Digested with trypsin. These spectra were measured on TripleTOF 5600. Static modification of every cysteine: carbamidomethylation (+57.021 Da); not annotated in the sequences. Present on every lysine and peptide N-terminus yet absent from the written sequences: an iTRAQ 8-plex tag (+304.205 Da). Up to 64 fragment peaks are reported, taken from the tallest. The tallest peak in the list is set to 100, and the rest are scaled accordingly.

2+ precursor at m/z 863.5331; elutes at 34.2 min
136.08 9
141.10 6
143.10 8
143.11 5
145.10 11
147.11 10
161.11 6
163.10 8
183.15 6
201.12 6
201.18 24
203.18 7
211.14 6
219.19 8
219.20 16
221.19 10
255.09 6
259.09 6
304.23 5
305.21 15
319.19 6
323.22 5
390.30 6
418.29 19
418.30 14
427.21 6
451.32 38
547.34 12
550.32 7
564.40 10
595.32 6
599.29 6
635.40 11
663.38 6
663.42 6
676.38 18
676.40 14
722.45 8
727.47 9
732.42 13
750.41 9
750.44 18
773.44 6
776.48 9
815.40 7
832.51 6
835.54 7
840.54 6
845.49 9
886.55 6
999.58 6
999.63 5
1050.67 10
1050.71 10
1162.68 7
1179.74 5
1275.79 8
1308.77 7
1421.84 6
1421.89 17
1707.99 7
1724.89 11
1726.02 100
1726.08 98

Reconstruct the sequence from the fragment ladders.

The precursor m/z of 863.5331 at charge 2+ translates to a neutral mass of 1725.052 Da.

y ladder from the C-terminus, baseline water + proton = 19.018:
y1 451.32: +432.30 = K(+304.21)
y2 564.40: +113.08 = L/I
y3 727.47: +163.07 = Y
y4 840.54: +113.07 = L/I
y6 1050.67: +210.13 = possibly L/I + P (order not shown)
y8 1308.77: +258.10 = maybe E + E
From the final y ion to the whole peptide (MH+): 417.29 = L/I with the terminal +304.21

The b-ion series, read from the N-terminus, with a start of 1.007 (one proton):
b1 418.30: +417.29 = L/I with the terminal +304.21
b2 547.34: +129.04 = E
b3 676.38: +129.04 = E
b4 773.44: +97.06 = P
b? 1162.68: +389.24 = an open gap
Last b ion to whole peptide (MH+, less water): 545.37 = possibly K(+304.21) + L/I (order not shown)

b 773.44 plus y 840.54 differs from the neutral mass plus two protons by 113.09 = L/I

With a calculated mass of 1725.054 Da, IEEPILYIK is the matched peptide. Note that the steps do not separate L from I.

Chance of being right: 99%
Identified fragments: 451.32 -> y(1), 676.38 -> b(3), 418.30 -> b(1), 547.34 -> b(2), 564.40 -> y(2), 1050.67 -> y(6), 136.08 -> imm(Y), 727.47 -> y(3), 1162.68 -> b(7), 1308.77 -> y(8), 773.44 -> b(4), 390.30 -> a(1), 840.54 -> y(4), 1179.74 -> y(7)